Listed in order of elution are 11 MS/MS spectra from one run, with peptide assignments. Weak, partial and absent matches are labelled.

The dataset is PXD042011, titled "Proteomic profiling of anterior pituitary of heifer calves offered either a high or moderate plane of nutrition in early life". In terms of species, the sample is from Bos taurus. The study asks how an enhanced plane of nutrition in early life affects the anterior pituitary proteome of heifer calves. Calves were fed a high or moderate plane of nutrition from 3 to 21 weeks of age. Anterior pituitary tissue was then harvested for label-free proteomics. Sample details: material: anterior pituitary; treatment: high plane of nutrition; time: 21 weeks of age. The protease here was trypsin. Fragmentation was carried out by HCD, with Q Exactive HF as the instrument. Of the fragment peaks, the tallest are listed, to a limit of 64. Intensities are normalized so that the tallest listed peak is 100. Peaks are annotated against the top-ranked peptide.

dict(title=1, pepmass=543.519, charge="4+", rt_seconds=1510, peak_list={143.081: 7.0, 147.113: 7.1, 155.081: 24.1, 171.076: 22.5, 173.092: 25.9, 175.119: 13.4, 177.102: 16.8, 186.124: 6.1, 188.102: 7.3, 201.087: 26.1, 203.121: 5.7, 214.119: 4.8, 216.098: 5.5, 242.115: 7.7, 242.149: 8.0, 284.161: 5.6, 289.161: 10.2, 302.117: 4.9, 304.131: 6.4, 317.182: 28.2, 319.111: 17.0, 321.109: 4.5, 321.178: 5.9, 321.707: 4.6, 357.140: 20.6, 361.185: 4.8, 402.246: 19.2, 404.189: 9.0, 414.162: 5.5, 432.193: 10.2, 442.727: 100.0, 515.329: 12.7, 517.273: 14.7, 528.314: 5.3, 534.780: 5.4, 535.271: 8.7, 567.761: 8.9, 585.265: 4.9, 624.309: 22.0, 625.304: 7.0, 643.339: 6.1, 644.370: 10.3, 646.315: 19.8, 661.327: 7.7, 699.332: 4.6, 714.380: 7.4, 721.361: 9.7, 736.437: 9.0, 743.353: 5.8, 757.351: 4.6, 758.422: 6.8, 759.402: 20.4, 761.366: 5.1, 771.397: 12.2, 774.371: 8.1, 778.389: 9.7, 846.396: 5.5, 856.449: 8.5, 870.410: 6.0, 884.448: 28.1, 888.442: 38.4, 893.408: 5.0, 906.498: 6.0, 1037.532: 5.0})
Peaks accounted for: y1 147.113; b2 155.081; y2-H2O 186.124; y3 317.182; y7^2+ 361.185; y12^2+ 567.761; y6 624.309; y7 721.361; b8 736.437; y8-NH3 761.366; b17^2+ 774.371; y8 778.389; y9 893.408; b10 906.498; b11 1037.532
Leading candidate: GPLGKP[Oxidation]GLP[Oxidation]GMP[Oxidation]GADGPP[Oxidation]GHP[Oxidation]GK
Conf.: tentative, 55%
Lower-ranked matches: GP[Oxidation]LGKPGLP[Oxidation]GMP[Oxidation]GADGPP[Oxidation]GHP[Oxidation]GK (speculative, 15%)
The site of the modification is ambiguous.
Observed mass: 2170.047 Da

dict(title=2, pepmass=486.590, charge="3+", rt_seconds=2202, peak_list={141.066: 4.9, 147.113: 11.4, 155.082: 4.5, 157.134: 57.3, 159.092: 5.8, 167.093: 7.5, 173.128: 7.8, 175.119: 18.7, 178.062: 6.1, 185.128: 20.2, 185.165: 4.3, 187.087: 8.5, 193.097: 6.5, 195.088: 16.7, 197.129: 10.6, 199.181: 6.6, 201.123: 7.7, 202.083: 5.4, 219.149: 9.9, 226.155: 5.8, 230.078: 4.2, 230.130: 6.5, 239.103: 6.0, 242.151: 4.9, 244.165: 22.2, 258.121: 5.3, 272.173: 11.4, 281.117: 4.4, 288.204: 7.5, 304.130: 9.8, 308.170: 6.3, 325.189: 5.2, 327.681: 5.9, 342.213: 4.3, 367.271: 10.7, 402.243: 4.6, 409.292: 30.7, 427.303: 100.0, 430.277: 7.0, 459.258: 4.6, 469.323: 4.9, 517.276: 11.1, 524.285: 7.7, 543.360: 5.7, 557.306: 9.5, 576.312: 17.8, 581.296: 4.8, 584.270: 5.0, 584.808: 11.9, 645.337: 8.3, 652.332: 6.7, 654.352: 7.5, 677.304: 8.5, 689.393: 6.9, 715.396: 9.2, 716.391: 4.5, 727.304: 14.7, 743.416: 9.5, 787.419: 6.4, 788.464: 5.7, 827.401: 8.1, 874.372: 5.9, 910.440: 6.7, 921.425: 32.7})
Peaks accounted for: -
Leading candidate: unidentified
Observed mass: 1456.748 Da

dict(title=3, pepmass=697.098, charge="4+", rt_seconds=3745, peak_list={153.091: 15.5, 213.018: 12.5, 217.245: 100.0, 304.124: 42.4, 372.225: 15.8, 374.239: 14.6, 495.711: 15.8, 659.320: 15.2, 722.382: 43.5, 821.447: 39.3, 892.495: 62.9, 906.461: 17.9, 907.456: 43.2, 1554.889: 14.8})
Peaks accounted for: y3 374.239; b11^2+ 659.320; y6 722.382; y7 821.447; y8 892.495
Leading candidate: KYFNAEVNHVDFSQNVAVANYINK isolated at M+1
Conf.: tentative, 60%
Observed mass: 2784.363 Da (M+1 peak)

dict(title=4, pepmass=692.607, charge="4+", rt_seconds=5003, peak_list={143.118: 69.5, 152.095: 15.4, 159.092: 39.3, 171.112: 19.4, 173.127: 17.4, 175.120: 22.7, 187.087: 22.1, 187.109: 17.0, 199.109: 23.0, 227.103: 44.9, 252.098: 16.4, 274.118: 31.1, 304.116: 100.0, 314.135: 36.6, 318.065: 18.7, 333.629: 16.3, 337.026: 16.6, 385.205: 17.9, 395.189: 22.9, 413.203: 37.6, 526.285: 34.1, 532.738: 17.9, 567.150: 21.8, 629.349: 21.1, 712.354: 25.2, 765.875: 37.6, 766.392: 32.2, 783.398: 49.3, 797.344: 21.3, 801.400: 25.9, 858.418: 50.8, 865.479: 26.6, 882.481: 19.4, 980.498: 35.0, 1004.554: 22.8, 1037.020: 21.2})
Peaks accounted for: a2 143.118; W immonium 159.092; b2 171.112; y1 175.120; internal PES 314.135; internal PESV 413.203; internal PESVI 526.285; y5 629.349; y14^2+ 765.875; y15^2+ 801.400; y16^2+ 858.418; y7 865.479; b8 882.481; y8 980.498
Leading candidate: GLPESVIWAVNAGGEAHVDVHGIHFR
Conf.: good, 90%
Calculated monoisotopic mass: 2766.3990 Da; Intensity explained: 45%; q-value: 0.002; Observed mass: 2766.399 Da

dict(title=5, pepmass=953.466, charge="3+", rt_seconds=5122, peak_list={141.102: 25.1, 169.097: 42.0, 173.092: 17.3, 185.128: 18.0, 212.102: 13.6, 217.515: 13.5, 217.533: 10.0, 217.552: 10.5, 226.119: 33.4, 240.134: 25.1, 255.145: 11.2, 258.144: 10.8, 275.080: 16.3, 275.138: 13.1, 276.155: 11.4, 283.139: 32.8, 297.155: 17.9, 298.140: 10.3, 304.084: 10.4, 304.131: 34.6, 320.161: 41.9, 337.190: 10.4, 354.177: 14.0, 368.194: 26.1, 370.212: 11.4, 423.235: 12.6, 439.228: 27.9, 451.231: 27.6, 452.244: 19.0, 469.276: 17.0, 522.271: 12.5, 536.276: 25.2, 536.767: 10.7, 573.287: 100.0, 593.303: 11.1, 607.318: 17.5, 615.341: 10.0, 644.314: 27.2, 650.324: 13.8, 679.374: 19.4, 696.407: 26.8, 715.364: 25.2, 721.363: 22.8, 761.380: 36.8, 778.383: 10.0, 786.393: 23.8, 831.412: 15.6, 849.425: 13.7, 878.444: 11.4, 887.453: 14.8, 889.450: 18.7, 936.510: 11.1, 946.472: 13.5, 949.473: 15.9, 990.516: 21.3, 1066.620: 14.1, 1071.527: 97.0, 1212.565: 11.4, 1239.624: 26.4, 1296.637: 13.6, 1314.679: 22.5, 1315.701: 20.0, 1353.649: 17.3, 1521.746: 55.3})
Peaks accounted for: b2 173.092; b3 320.161; y8^2+ 452.244; y17-H2O^2+ 887.453; y9 990.516; y23^2+ 1212.565; y13 1314.679
Leading candidate: TAFLGQNDAFDFSQPAGVSGMAFPRPK isolated at M+2
Conf.: tentative, 60%
Observed mass: 2857.376 Da (M+2 peak)

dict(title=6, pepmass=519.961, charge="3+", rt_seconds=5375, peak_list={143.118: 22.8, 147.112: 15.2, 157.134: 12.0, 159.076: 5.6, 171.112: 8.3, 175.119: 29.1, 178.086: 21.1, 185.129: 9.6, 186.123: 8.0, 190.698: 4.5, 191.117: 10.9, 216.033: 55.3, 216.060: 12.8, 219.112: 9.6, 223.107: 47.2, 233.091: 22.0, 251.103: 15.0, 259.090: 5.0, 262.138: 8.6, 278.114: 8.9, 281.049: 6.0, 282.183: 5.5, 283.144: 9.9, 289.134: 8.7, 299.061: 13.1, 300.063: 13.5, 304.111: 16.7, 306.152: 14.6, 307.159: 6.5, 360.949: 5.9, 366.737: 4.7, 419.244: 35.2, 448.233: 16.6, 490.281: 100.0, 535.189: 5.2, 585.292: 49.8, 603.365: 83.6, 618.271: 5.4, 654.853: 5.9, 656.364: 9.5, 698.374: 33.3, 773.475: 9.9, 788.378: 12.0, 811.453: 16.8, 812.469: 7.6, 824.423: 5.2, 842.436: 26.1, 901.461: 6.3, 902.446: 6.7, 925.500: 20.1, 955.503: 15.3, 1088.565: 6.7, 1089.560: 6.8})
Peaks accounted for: a1 143.118; b1 171.112; y1 175.119; b2-NH3 282.183; y2-NH3 289.134; y3 419.244; y4 490.281; y5 603.365; b5 656.364; y7 773.475; b7-H2O 824.423; b7 842.436; b8 955.503
Leading candidate: [Carbamidomethyl]-LKDLEEGILALMR
Conf.: tentative, 45%
Lower-ranked matches: LK[Carbamidomethyl]DLEEGILALMR (speculative, 20%)
The site of the modification is ambiguous.
Observed mass: 1556.861 Da

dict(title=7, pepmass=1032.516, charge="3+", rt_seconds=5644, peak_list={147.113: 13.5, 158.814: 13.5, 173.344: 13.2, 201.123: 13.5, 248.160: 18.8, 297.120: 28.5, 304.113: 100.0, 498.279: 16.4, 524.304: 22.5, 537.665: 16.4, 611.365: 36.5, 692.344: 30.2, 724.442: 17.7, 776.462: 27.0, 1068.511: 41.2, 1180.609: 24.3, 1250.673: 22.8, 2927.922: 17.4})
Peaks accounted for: y1 147.113; y2 248.160; b4 498.279; y4 524.304; b5 611.365; b6 724.442; y10 1068.511
Leading candidate: RNNIILNNLDLEDINDFGDDGSLYITK isolated at M+1
Conf.: good, 90%
Calculated monoisotopic mass: 3093.5255 Da; Intensity explained: 35%; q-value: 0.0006; Observed mass: 3094.526 Da (M+1 peak)

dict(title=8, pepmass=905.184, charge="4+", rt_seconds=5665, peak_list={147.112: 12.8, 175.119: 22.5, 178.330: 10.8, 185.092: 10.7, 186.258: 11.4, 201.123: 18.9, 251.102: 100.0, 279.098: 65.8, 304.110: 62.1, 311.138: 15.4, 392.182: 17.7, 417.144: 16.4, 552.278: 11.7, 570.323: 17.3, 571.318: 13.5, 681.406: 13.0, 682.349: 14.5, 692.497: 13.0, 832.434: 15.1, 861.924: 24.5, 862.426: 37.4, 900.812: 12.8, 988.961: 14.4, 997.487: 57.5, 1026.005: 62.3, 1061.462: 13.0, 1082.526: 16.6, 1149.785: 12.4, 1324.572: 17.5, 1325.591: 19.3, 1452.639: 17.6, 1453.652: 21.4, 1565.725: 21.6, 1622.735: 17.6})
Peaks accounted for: y1 175.119; internal PS 185.092; a2 251.102; b2 279.098; b3 392.182; y18^2+ 861.924; y18^2+ iso1 862.426; y21-NH3^2+ 988.961; y21^2+ 997.487; y22^2+ 1026.005; y23^2+ 1082.526; b11 1324.572; b12 1452.639; b12 iso1 1453.652; b13 1565.725; b14 1622.735
Leading candidate: DYLGDFIEHYAQLGPSSPEQVAAAAGAEEGGGPRR isolated at M+2
Conf.: tentative, 60%
Observed mass: 3616.707 Da (M+2 peak)

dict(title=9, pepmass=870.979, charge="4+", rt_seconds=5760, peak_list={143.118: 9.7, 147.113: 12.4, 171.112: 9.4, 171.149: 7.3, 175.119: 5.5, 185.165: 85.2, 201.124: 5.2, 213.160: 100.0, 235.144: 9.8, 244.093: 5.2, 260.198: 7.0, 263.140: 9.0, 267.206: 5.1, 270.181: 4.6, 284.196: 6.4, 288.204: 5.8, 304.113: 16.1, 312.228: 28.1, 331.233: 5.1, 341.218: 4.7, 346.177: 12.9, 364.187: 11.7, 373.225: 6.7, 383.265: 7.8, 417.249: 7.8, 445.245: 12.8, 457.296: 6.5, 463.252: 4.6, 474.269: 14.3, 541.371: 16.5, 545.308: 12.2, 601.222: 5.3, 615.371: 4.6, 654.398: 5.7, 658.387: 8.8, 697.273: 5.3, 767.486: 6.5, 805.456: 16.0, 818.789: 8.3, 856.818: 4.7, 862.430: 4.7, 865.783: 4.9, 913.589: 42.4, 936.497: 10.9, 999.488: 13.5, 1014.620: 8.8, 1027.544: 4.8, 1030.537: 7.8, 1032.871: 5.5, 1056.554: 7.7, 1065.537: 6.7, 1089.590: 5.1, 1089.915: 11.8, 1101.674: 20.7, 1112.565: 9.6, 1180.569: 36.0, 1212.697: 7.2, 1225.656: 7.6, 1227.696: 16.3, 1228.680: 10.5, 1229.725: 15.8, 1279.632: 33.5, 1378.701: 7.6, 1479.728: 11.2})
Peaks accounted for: internal VA-CO 143.118; y1 147.113; internal VA 171.112; a2 185.165; b2 213.160; internal NE 244.093; y2 260.198; internal VVA 270.181; b3 312.228; y3 331.233; internal TPF 346.177; internal PFK 373.225; b4 383.265; internal IPFS 445.245; y8^2+ 457.296; internal TPFK 474.269; y5 541.371; y11^2+ 615.371; internal PFKPLA 654.398; y22^3+ 818.789; y8 913.589; y9 1014.620; y28^3+ 1032.871; y29^3+ 1056.554; y30^3+ 1089.590; y30^3+ iso1 1089.915; y10 1101.674; y11-NH3 1212.697; y22^2+ 1227.696; y11 1229.725
Leading candidate: IVVAGNNEDIPFSRPADLDLIQSTPFKPLALK isolated at M+2
Conf.: fair, 80%
Observed mass: 3479.887 Da (M+2 peak)

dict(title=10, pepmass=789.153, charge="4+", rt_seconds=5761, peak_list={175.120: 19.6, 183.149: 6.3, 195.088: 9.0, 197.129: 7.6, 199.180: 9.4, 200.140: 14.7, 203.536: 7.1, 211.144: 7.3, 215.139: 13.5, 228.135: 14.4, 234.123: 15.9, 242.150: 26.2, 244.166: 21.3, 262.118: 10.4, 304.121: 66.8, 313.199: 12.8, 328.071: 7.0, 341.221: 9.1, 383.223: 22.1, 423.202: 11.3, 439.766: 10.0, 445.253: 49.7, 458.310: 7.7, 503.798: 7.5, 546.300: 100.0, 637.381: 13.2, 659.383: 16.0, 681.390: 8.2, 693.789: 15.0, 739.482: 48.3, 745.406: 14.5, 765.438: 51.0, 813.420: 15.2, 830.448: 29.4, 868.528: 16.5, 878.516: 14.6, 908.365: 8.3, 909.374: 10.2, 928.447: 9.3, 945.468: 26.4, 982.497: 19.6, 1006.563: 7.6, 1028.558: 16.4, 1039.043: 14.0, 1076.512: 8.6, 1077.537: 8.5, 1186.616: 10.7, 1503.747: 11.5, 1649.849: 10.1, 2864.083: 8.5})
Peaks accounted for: y1 175.120; internal LT-H2O 197.129; internal NL-CO 200.140; internal LT 215.139; internal NL 228.135; internal LQ 242.150; b3 313.199; b7^2+ 383.223; b8^2+ 439.766; y4 445.253; b9^2+ 503.798; y5 546.300; b6 637.381; y6 659.383; b7 765.438; y8-NH3 813.420; y8 830.448; b8 878.516; y9-NH3 928.447; y9 945.468; b16^2+ 982.497; b17^2+ 1039.043; y10 1076.512; y13 1503.747; b14 1649.849
Leading candidate: VGRPNLQLQMDLFHWQIMDGNLTGNVR isolated at M+1
Conf.: firm, 99%
Calculated monoisotopic mass: 3151.5808 Da; Intensity explained: 60%; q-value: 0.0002; Observed mass: 3152.583 Da (M+1 peak)

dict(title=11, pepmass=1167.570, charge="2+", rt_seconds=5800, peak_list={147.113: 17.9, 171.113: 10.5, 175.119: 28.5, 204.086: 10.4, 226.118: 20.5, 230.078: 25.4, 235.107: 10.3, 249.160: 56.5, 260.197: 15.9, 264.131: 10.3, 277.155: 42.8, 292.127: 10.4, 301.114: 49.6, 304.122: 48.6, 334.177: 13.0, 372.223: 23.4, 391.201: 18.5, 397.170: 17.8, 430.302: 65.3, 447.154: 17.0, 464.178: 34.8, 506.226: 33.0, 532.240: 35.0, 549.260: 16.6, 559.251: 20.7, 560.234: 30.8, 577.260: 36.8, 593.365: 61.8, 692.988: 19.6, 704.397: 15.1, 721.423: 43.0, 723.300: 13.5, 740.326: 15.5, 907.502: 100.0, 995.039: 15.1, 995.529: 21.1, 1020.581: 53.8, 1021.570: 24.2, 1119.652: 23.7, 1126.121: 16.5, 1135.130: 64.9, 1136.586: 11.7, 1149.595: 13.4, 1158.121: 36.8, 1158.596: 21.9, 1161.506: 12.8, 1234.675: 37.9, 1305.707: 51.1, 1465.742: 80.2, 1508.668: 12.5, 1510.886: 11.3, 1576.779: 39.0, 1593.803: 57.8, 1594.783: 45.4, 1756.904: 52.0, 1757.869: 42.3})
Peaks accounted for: y1 147.113; internal GL 171.113; internal ND 230.078; internal AY 235.107; a2 249.160; y2 260.197; internal YQ-CO 264.131; b2 277.155; internal YQ 292.127; internal NDA 301.114; internal YGL 334.177; b3 391.201; y4 430.302; internal NDAY 464.178; b4 506.226; b5-H2O 559.251; b5-NH3 560.234; b5 577.260; y5 593.365; y6-NH3 704.397; y6 721.423; b6-NH3 723.300; b6 740.326; y7 907.502; y8 1020.581; y9 1119.652; y10 1234.675; y11 1305.707; y12 1465.742; y13-NH3 1576.779; y13 1593.803
Leading candidate: YLNDAYQC[Carbamidomethyl]ADVIWQYGLLK isolated at M+1
Conf.: firm, 99%
Calculated monoisotopic mass: 2332.1198 Da; Intensity explained: 63%; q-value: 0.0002; Observed mass: 2333.125 Da (M+1 peak)